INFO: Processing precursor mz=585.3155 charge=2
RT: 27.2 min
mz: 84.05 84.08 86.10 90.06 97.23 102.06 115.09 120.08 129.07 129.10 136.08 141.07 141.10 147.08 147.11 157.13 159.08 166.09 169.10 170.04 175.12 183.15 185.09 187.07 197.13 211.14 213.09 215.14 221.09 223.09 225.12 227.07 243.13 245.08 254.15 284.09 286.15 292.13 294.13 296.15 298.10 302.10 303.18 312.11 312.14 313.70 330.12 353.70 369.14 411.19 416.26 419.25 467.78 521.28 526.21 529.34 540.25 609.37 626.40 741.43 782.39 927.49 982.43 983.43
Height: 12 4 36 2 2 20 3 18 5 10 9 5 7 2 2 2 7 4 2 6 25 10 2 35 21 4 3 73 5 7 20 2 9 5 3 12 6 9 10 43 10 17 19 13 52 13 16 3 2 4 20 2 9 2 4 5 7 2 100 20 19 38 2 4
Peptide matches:
#1 ELGEDPIIQR - 0.90
Modified residues: none; Molecular formula: C50H84N14O18; Error: +6.5 ppm; Bond coverage: 7 of 9; Protein: Lipoprotein (MXAN_7220, Q1CW90); Position in protein: 291-300; Taxon: Myxococcus xanthus; Order not fixed by the main ion series: E1-L2, G3-E4
Annotation: y5 626.40 | a2 215.14 | y8 927.49 | immonium L/I 86.10 | internal GE 187.07 | y1 175.12 | b2-18 225.12 | y6 741.43 | a1 102.06 | y3 416.26 | y2 303.18 | internal GED 302.10 | y5(2+) 313.70 | internal GED-18 284.09 | immonium E-18 84.05 | internal PI-28 183.15 | b2 243.13 | internal GE-28 159.08 | y2-17 286.15 | internal ED 245.08 | y4 529.34 | internal PI 211.14 | b5-18 526.21 | b4-18 411.19 | internal DP 213.09 | y5-17 609.37 | internal DP-28 185.09 | internal ED-18 227.07

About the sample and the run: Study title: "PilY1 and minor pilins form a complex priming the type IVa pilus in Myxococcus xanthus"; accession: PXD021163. Organism of origin: Myxococcus xanthus DK 1622. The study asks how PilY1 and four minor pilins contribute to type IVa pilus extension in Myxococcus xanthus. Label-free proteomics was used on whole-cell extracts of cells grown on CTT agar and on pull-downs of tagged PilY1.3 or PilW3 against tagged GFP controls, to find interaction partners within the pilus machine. Conditions of this sample: strain: DK1622 derivative. The peptides result from digestion with trypsin. Instrument = Q Exactive.